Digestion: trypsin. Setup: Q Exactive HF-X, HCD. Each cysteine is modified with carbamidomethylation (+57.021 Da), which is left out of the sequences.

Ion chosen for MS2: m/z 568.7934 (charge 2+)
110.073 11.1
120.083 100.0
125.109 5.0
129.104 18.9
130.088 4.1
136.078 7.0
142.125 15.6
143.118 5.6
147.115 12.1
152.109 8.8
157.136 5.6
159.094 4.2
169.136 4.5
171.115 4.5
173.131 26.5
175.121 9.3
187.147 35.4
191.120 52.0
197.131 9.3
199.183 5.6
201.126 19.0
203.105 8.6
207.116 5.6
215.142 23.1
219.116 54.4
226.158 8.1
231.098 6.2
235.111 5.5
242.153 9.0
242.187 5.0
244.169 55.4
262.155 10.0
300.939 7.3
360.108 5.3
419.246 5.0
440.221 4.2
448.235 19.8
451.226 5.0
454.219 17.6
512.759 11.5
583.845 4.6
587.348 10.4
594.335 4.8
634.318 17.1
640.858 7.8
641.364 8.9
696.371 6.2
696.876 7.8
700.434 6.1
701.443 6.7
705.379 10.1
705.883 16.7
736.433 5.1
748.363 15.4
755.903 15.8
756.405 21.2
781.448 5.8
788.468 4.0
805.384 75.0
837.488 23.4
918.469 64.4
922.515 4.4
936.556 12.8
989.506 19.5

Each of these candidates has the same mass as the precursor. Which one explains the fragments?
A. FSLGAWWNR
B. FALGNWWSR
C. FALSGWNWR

Result: B, FALGNWWSR. In terms of matched b and y ions, the counts are 3 for A, 9 for B and 5 for C.

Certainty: secure
Annotated peaks:
ion	m/z
Imm-F	120.083
y6	805.384
y7	918.469
b2	219.116
a2	191.120
y3	448.235
y8	989.506
y4	634.318
y5	748.363
y2	262.155
y1	175.121
ALG internal	242.153
LG-CO internal	143.118
y7-NH3++	451.226
LG internal	171.115
Imm-W	159.094